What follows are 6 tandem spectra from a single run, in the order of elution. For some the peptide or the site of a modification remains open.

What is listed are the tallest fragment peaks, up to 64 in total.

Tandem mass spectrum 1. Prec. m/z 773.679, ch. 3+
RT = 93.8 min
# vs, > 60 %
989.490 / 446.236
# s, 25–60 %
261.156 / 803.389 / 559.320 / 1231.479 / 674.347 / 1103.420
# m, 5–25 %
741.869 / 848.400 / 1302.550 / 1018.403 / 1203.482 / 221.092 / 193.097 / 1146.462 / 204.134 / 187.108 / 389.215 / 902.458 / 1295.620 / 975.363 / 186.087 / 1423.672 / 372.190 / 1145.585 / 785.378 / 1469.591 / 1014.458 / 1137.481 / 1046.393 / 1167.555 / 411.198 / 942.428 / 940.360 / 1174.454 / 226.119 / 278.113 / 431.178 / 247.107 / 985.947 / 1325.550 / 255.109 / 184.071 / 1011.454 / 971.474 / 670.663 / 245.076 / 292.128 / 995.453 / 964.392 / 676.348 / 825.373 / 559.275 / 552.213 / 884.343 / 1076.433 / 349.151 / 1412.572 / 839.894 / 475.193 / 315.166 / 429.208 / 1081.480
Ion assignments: no ion series assigned
Leading candidate: unknown
Precursor neutral mass: 2318.015 Da

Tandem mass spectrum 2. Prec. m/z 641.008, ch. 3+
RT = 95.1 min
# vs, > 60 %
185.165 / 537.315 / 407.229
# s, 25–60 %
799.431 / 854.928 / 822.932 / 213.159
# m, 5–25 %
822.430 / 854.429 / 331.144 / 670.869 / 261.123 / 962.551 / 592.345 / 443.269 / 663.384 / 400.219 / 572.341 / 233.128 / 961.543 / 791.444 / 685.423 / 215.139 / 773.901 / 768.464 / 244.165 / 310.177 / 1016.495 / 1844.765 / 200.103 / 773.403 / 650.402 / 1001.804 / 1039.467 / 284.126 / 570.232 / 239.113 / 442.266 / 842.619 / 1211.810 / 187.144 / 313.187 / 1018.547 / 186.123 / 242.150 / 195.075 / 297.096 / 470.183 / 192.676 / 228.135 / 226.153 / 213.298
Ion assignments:
  310.177 y(2) +YK
  407.229 y(3) +P
  592.345 y(5) +GK
  663.384 y(6) +A
  791.444 y(7) +Q
  961.543 y(9) +GL
  670.869 y(12)^2 +HEL
  854.429 y(15)^2 +YGM(+15.99)
  213.159 b(2) +VL
  1016.495 b(9)
  822.430 y(15)-64^2
  185.165 a(2)
  313.187 int LQA
  822.932 y(15)-64^2 M+1
  854.928 y(15)^2 M+1
  962.551 y(9) M+1
Leading candidate: VLYGM(+15.99)HELGLQAGKPYK via the M+1 peak - 99%
Chemical formula: C88H138N22O24S | Intensity explained: 46% | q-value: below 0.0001 | Species: Chlorobaculum tepidum | Precursor neutral mass: 1920.002 Da (M+1 peak)

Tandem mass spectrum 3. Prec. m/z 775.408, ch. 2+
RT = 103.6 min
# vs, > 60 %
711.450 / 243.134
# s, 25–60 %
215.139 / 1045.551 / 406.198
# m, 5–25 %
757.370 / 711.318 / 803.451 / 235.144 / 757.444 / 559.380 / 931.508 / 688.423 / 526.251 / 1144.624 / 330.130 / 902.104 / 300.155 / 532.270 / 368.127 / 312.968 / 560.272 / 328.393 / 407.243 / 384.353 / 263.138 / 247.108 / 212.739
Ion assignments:
  559.380 y(5)
  688.423 y(6) +E
  803.451 y(7) +N(+0.98)
  931.508 y(9) +GA
  1045.551 y(10) +N
  1144.624 y(11) +V
  243.134 b(2) +IE
  406.198 b(3) +Y
  215.139 a(2)
  235.144 int YV-28
  263.138 int YV
Leading candidate: IEYVNGAN(+0.98)EVTVLK - 99%
Chemical formula: C69H112N16O24 | Intensity explained: 49% | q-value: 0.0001 | Species: Chlorobaculum tepidum | Precursor neutral mass: 1548.801 Da

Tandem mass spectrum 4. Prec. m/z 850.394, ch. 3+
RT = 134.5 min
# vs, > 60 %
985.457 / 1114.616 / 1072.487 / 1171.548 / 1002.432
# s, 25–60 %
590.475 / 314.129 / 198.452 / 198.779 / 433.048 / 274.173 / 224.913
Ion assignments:
  985.457 y(9)
  1072.487 y(10) +S
  1171.548 y(11) +V
  1002.432 y(20)-17^2
Leading candidate: TAIIEESGM(+15.99)DAATAVSGSGPAYMFR via the M+1 peak - 60% or another sequence or form - 40%
Precursor neutral mass: 2548.160 Da (M+1 peak)

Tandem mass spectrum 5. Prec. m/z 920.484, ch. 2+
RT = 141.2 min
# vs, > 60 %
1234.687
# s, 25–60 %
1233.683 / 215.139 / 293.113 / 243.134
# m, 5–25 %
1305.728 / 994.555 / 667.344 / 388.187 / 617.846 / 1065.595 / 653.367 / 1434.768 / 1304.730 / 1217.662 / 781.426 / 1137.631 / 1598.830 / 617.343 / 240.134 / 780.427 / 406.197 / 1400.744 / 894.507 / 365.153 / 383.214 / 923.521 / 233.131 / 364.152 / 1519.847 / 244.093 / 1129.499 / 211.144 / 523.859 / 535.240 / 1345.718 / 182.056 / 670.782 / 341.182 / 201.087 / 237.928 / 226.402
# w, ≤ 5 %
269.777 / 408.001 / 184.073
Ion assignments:
  383.214 y(3) +AHR
  667.344 y(5) +HF
  780.427 y(6) +L
  994.555 y(8) +TI
  1065.595 y(9) +A
  1233.683 y(11) +PA
  617.343 y(11)^2
  1304.730 y(12) +A
  243.134 b(2) +EI
  406.197 b(3) +Y
  535.240 b(4) +E
  388.187 b(3)-18
  215.139 a(2)
  240.134 int APA
  341.182 int PAAT
  364.152 int YEA
  617.846 y(11)^2 M+1
  781.426 y(6) M+1
  1234.687 y(11) M+1
  1305.728 y(12) M+1
Leading candidate: EIYEAPAATILHFAHR via the M+1 peak - 99%
Chemical formula: C85H127N23O23 | Intensity explained: 67% | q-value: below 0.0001 | Species: Chlorobaculum tepidum | Precursor neutral mass: 1838.953 Da (M+1 peak)

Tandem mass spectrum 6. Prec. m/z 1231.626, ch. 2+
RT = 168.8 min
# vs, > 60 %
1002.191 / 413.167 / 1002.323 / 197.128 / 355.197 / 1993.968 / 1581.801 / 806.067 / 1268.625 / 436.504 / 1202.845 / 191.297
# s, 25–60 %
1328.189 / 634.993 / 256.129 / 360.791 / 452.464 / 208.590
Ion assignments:
  1581.801 y(14)
  1993.968 y(18)
  256.129 b(3) +SAP
  355.197 b(4) +V
  413.167 int PAED
Leading candidate: SAPVIPAEDPTLLFTNAGMNQFK via the M+1 peak - 60% or another sequence or form - 40%
Precursor neutral mass: 2461.237 Da (M+1 peak)

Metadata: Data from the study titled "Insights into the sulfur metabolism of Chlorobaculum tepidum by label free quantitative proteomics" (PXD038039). The analysed material came from Chlorobaculum tepidum TLS. Recorded for this sample: material: whole cell lysate; time: 40 hours post incubation. Digestion enzyme: trypsin. Acquired with HCD fragmentation.